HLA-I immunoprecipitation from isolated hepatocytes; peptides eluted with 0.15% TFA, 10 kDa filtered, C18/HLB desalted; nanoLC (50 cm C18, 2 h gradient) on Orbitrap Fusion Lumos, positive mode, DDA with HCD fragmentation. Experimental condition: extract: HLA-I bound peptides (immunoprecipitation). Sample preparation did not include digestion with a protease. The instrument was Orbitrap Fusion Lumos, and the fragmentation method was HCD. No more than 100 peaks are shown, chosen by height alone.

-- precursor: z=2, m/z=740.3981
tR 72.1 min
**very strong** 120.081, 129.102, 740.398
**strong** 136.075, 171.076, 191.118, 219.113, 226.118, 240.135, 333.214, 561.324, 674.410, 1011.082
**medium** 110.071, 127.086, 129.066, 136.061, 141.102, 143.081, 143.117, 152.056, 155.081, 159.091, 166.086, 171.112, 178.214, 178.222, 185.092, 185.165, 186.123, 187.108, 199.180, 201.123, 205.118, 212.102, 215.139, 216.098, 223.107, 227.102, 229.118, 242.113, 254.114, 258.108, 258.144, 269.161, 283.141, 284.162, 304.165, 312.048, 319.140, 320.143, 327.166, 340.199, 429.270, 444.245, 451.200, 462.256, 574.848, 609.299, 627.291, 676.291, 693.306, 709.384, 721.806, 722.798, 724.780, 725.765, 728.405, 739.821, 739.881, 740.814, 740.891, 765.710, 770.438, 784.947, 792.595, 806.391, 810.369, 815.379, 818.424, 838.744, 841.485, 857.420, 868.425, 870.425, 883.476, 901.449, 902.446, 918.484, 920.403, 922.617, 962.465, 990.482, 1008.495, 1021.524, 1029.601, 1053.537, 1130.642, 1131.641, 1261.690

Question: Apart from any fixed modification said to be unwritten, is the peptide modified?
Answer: None to report.

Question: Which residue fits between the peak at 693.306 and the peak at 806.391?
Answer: The two peaks differ by 113.085; this matches leucine or isoleucine (L/I), residue mass 113.084.

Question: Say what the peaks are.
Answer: F immonium (120.081); y2-H2O (187.108); a2 (191.118); y2 (205.118); b2 (219.113); y3 (333.214); y4-H2O (444.245); b4 (451.200); y4 (462.256); y5 (561.324); y6 (674.410); b6 (693.306); prec 2+ (740.398); b7 (806.391); b8-H2O (901.449); b8-NH3 (902.446); y9 (1029.601); y10 (1130.642); y10 iso1 (1131.641); y11 (1261.690)

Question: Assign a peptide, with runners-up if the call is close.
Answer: FAMTNQILVEKSV
Probability: 0.99

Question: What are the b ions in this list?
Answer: b2, b4, b6 and b7.

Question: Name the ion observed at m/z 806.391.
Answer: m/z 806.391 is labelled b7, which refers to the first 7 residues (FAMTNQI), charge 1+.

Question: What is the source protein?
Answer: Carbamoyl-phosphate synthase [ammonia], mitochondrial (CPS1, P31327), residues 614 to 626.